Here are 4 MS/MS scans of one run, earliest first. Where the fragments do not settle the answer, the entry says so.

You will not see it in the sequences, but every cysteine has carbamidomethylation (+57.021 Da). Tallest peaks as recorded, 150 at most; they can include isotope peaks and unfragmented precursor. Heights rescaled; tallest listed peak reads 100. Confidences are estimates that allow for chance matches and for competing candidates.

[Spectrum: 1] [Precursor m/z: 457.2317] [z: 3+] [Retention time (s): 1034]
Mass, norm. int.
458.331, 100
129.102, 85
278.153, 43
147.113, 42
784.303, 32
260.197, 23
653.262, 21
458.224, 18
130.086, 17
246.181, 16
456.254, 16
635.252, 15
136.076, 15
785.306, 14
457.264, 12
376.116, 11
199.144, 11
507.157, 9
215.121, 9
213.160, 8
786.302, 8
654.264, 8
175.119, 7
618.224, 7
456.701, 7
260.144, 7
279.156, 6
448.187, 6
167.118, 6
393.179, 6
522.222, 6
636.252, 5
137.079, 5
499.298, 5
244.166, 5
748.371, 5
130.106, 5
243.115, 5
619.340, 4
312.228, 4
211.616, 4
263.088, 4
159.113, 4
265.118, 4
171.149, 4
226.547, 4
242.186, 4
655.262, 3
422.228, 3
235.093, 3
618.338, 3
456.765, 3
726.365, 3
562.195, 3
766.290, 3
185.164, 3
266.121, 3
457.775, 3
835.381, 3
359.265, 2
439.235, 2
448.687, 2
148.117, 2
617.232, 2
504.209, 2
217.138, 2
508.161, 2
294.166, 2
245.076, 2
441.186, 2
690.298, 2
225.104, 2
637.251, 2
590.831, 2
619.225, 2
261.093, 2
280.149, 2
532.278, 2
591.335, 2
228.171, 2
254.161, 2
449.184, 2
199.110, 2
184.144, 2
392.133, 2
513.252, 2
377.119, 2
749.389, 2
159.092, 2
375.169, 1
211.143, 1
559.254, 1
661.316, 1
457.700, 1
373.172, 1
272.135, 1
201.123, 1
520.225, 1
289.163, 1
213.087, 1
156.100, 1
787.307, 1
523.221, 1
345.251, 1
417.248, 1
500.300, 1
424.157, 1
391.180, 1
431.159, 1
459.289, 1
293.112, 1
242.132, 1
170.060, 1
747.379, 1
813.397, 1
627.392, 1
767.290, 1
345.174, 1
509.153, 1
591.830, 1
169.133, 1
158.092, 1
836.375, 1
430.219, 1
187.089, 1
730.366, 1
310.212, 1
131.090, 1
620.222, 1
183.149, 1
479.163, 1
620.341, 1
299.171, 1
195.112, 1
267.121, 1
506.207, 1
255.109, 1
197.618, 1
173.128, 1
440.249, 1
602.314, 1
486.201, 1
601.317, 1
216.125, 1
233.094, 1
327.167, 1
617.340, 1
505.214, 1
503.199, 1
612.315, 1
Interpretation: RHQLSSEDIER
How sure: low, 60%
Other candidates: another sequence or form [low, 40%]
Peaks accounted for:
158.09 y1-NH3
175.12 y1
211.62 b3++
294.17 b2
417.25 y3
422.23 b3
532.28 y4
661.32 y5
835.38 y7

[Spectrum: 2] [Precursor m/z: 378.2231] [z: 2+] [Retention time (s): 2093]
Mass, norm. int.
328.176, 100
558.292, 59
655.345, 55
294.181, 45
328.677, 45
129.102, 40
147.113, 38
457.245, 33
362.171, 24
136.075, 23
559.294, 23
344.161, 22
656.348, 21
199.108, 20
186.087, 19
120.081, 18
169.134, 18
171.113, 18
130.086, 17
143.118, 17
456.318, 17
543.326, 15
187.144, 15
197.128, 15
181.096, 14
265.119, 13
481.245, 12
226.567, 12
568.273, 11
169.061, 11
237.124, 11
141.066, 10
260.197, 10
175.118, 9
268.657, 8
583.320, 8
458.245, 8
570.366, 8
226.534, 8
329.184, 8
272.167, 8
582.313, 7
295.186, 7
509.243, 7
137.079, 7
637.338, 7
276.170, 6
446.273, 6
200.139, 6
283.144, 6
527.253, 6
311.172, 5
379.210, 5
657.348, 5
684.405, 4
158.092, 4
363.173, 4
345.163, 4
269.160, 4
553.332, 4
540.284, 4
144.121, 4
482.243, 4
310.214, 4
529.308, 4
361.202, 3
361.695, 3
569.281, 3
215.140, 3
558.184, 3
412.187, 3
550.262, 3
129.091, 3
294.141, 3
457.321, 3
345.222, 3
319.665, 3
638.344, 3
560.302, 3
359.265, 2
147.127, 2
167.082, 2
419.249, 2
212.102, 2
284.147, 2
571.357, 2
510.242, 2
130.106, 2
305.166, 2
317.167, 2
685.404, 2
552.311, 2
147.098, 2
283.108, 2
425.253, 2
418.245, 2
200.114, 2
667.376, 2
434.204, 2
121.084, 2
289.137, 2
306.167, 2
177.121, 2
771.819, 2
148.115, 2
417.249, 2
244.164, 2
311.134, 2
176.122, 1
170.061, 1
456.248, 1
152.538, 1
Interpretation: ANNPVLK
How sure: high, 90%
Modified residues: none
Residues the ladder does not order: none
Peaks accounted for:
129.10 y1-H2O
130.09 y1-NH3
130.11 y1-H2O iso1
147.11 y1
148.12 y1 iso1
158.09 a2
169.06 b2-NH3
186.09 b2
260.20 y2
359.27 y3
456.32 y4
457.32 y4 iso1
553.33 y5-NH3
570.37 y5
667.38 y6-NH3
684.41 y6
685.40 y6 iso1

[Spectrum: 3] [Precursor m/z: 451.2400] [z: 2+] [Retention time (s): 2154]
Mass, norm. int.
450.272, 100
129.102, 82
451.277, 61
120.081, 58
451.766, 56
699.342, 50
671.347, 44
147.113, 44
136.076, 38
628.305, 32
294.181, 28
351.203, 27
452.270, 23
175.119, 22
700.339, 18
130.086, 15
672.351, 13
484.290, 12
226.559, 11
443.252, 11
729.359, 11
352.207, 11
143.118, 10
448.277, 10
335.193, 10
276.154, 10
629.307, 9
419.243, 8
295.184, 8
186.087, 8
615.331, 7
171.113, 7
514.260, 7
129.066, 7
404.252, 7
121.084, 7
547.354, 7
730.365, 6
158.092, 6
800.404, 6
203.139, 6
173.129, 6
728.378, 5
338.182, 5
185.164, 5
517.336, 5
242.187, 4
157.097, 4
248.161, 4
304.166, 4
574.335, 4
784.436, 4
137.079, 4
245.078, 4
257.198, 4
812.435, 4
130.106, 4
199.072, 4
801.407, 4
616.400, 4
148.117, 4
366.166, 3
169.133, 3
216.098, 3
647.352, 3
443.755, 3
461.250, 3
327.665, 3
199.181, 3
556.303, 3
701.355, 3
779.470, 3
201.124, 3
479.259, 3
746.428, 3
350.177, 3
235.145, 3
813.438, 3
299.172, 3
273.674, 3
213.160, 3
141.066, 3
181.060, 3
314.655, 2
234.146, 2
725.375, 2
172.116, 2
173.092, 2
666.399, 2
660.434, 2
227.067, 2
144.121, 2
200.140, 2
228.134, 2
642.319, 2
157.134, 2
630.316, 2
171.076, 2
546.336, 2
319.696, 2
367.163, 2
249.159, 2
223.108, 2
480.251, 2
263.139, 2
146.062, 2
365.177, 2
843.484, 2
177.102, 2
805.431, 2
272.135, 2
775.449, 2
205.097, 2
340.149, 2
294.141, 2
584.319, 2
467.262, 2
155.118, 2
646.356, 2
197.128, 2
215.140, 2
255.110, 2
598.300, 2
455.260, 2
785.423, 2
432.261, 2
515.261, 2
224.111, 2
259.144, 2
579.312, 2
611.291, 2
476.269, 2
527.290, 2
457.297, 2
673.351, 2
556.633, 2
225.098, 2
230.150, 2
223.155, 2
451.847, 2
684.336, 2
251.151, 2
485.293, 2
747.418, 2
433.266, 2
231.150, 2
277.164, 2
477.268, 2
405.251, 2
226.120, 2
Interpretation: DRIENALA
How sure: low, 40%
Other candidates: another sequence or form [low, 60%]
Peaks accounted for:
203.14 y2
255.11 b2-NH3
272.14 b2
314.66 b5++
350.18 b6++
514.26 b4
515.26 b4 iso1
628.31 b5
629.31 b5 iso1
671.35 a6
672.35 a6 iso1
673.35 a6 iso2
699.34 b6
700.34 b6 iso1
784.44 a7
812.44 b7
813.44 b7 iso1

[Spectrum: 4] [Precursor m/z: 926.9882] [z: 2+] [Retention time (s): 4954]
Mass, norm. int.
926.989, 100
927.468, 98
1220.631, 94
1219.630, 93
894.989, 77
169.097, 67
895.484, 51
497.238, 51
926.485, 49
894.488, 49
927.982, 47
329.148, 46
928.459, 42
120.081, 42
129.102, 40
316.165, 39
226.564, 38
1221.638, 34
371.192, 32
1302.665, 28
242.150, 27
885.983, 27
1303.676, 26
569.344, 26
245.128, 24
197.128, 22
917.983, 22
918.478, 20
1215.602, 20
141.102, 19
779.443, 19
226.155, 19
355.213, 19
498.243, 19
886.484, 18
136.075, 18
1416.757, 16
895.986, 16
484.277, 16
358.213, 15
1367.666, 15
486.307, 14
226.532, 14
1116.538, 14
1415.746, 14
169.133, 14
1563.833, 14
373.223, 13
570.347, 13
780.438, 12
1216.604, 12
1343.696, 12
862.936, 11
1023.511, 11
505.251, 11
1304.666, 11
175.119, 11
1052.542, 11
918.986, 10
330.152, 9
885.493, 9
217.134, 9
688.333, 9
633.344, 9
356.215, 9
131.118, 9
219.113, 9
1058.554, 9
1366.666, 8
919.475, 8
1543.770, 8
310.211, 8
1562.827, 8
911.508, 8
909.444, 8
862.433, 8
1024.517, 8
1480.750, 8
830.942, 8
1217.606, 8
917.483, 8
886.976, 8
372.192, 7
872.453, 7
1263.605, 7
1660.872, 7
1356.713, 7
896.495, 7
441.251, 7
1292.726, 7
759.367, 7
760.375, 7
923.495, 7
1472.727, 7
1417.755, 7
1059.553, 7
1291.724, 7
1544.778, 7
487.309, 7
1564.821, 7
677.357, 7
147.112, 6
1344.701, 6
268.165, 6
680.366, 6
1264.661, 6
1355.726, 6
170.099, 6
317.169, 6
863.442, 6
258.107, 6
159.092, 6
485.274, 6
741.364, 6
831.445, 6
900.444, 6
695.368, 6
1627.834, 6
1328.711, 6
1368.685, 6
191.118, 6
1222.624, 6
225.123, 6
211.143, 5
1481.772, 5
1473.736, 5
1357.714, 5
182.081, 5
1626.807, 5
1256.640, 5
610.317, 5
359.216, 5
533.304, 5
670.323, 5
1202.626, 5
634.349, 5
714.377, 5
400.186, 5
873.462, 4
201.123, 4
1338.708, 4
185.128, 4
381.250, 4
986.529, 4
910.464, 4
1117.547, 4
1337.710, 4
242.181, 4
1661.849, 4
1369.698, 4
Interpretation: PVIAEKYEFVNSTTVR
How sure: high, 85%
Other candidates: another sequence or form [very low, 15%]
Modified residues: none
Residues the ladder does not order: P1-V2, F9-V10, N11-V15
Peaks accounted for:
120.08 immonium F
136.08 immonium Y
169.13 a2
175.12 y1
197.13 b2
310.21 b3
358.21 y3-NH3
359.22 y3-NH3 iso1
381.25 b4
677.36 y6
830.94 b15-H2O++
831.45 b15-H2O++ iso1
917.98 p-H2O++
918.48 p-H2O++ iso1
918.99 p-H2O++ iso2
923.50 y8
926.99 p++
1052.54 y9
1215.60 y10
1216.60 y10 iso1
1217.61 y10 iso2
1343.70 y11
1344.70 y11 iso1
1472.73 y12
1473.74 y12 iso1
1543.77 y13
1544.78 y13 iso1
1660.87 b15-H2O
1661.85 b15-NH3

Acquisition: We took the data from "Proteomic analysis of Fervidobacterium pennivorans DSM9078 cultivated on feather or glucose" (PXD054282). The sample was obtained from Fervidobacterium pennivorans DSM 9078. Conditions of this sample: strain: DSM 9078; genome: CP003260. The peptides come from proteins digested with trypsin. These spectra were measured on Orbitrap Exploris 480.